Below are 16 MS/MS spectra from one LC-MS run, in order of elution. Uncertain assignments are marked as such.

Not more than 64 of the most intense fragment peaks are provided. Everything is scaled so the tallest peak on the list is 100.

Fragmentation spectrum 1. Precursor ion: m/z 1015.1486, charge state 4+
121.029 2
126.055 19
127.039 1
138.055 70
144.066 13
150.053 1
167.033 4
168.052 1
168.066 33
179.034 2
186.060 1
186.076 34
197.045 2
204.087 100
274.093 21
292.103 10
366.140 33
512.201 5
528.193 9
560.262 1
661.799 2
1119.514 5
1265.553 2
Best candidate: no peptide assigned
Observed mass: 4056.565 Da

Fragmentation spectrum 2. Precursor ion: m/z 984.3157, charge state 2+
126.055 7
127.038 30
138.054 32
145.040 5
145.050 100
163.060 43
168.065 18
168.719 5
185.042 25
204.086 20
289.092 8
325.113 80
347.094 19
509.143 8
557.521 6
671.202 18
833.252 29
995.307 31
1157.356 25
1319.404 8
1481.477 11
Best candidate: none found
Observed mass: 1966.617 Da

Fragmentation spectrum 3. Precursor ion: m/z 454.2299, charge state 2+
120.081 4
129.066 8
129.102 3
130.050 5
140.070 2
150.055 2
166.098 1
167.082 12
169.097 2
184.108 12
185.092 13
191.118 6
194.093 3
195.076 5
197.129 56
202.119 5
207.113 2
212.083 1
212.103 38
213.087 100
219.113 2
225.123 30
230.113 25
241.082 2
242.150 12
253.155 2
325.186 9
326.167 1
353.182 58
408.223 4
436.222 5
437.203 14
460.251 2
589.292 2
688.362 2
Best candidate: no reliable match
Observed mass: 906.445 Da

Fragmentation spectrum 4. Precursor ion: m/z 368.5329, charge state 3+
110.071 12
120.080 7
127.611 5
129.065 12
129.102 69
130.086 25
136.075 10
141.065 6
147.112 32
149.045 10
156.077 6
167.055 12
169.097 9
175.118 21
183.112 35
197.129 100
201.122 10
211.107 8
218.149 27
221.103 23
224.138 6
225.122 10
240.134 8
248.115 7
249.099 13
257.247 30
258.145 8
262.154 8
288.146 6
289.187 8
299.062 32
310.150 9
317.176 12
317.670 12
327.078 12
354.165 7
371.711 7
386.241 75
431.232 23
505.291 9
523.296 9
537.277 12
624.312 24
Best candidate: unidentified
Observed mass: 1102.577 Da

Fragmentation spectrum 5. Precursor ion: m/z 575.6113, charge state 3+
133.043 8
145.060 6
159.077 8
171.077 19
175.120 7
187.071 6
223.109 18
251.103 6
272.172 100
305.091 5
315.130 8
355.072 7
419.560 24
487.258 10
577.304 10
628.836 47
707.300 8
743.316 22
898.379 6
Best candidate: unidentified
Observed mass: 1723.812 Da

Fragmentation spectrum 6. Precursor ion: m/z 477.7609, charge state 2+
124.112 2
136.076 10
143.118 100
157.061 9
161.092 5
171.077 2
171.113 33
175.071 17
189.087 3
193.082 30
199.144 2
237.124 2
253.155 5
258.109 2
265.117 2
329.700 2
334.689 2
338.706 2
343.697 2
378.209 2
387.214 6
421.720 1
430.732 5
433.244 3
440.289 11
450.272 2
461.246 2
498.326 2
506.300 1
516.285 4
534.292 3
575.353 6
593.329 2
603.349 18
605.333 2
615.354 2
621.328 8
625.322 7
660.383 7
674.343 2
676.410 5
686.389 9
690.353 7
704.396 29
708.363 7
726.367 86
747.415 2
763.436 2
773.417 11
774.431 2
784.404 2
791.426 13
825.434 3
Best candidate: not identified
Observed mass: 953.507 Da

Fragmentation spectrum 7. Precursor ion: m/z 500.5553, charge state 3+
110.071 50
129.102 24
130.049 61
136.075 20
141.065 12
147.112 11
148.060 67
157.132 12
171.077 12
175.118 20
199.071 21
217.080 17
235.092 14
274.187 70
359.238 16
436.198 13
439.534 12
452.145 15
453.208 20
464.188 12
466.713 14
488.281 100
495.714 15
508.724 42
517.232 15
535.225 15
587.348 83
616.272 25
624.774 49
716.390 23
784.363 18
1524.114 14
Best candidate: unassigned
Observed mass: 1498.644 Da

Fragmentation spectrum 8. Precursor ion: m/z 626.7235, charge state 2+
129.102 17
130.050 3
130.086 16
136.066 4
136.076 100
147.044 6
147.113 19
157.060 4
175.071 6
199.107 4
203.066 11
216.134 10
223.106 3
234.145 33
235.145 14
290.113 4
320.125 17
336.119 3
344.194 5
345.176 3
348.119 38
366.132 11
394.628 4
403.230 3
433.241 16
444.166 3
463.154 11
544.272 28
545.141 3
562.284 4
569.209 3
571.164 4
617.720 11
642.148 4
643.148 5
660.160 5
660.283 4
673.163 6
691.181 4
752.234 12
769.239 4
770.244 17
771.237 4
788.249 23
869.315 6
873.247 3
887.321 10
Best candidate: unidentified
Observed mass: 1251.432 Da

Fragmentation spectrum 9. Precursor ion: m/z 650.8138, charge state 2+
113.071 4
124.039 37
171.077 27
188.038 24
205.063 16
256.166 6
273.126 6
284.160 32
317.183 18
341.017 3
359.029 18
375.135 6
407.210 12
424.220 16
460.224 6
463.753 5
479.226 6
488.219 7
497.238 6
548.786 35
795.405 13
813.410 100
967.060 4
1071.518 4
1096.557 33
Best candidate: GM(+15.99)PSVPVPEESR
Estimated confidence: low, 50%
Observed mass: 1299.613 Da
Matched peaks:
- b2, 205.06
- internal-PSV, 284.16
- y7^2, 407.21
- b5-CH4SO, 424.22
- a5, 460.22
- b5, 488.22
- y10^2, 548.79
- y7-H2O, 795.41
- y7, 813.41
- y10, 1096.56

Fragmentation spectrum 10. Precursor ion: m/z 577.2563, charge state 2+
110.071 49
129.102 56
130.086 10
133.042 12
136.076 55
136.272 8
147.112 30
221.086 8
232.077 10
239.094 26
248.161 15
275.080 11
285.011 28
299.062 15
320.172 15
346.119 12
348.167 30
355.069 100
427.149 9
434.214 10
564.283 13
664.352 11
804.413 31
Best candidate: not identified
Observed mass: 1152.498 Da

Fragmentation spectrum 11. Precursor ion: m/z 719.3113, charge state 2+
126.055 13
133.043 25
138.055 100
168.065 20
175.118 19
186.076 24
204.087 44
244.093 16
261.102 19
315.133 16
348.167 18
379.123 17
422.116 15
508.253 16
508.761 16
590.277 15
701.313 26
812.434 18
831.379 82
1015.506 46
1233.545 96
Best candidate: not identified
Observed mass: 1436.608 Da

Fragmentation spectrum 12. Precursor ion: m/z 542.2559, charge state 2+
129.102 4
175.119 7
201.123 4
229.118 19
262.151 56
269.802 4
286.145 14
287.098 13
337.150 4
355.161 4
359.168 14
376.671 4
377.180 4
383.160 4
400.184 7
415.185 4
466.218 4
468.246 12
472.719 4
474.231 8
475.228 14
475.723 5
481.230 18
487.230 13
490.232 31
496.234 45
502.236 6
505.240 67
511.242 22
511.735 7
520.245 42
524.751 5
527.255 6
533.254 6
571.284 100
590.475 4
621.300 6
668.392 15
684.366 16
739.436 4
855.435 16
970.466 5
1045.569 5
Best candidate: unknown
Observed mass: 1082.497 Da
Part of the spectrum fits: LDGNLPPDSR, charge 2, m/z 542.28; its peaks: y1 175.12, b2 229.12, y2 262.15, y3 377.18, b4 400.18, y4 474.23, y5 571.28, y6 684.37, y8 855.44

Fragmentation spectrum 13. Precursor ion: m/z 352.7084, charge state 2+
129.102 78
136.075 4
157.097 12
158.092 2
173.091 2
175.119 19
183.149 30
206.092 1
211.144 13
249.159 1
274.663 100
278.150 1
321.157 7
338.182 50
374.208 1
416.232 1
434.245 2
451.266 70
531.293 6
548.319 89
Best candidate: unidentified
Observed mass: 703.402 Da

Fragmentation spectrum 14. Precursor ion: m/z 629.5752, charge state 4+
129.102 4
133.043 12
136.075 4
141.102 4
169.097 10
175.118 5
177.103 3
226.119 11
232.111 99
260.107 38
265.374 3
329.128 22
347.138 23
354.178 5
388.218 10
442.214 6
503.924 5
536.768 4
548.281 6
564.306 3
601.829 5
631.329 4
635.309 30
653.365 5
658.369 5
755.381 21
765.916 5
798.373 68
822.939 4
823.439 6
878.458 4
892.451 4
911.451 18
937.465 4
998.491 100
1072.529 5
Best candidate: DKAPLQPQQPPATAPGSADEKPSGK
Estimated confidence: low, 60%
Observed mass: 2514.272 Da
Matched peaks:
- y1-H2O, 129.10
- b2-H2O, 226.12
- y4, 388.22
- y16^3, 503.92
- y11^2, 536.77
- b6, 653.37
- y16^2, 755.38
- y11, 1072.53

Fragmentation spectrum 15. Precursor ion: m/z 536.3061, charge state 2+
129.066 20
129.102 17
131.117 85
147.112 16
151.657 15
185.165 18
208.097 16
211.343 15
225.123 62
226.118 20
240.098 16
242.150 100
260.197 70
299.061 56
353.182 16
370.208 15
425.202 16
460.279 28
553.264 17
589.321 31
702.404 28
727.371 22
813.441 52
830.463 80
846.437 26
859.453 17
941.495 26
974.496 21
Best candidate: LQQIEAELK
Estimated confidence: high, 95%
Modified residues: none
Error: +0.4 ppm
Backbone bonds with an ion: 6 of 8
Observed mass: 1070.598 Da
Order taken from the database: L1-Q2, A6-E7
Matched peaks:
- y1-H2O, 129.10
- y1, 147.11
- b2-NH3, 225.12
- b2, 242.15
- y2, 260.20
- b3-NH3, 353.18
- b3, 370.21
- y4, 460.28
- y5, 589.32
- y6, 702.40
- y7-NH3, 813.44
- y7, 830.46
- y8-NH3, 941.50

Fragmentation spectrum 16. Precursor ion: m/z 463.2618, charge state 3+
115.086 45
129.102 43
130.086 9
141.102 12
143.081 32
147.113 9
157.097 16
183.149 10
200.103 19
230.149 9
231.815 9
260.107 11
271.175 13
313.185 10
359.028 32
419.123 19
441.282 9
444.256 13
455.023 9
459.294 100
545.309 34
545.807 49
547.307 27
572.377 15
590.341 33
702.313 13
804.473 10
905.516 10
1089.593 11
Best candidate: AAGVPSTTITWRK
Estimated confidence: very high, 99%
Modified residues: none
Error: +1.2 ppm
Backbone bonds with an ion: 7 of 12
Observed mass: 1386.764 Da
Order taken from the database: P5-S6, T8-I9, T10-R12
Matched peaks:
- a2, 115.09
- y1-H2O, 129.10
- y1-NH3, 130.09
- b2, 143.08
- y1, 147.11
- b3, 200.10
- y7-H2O^2, 444.26
- y9^2, 545.31
- y4, 590.34
- y6, 804.47
- y7, 905.52
- y9, 1089.59

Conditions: The sample comes from Canis lupus familiaris. Sample details: strain: MDCK; material: small extracellular vesicles (100,000 g pellet) from conditioned medium; medium: culture medium without fetal bovine serum. Digest: trypsin. Acquisition instrument: Q Exactive.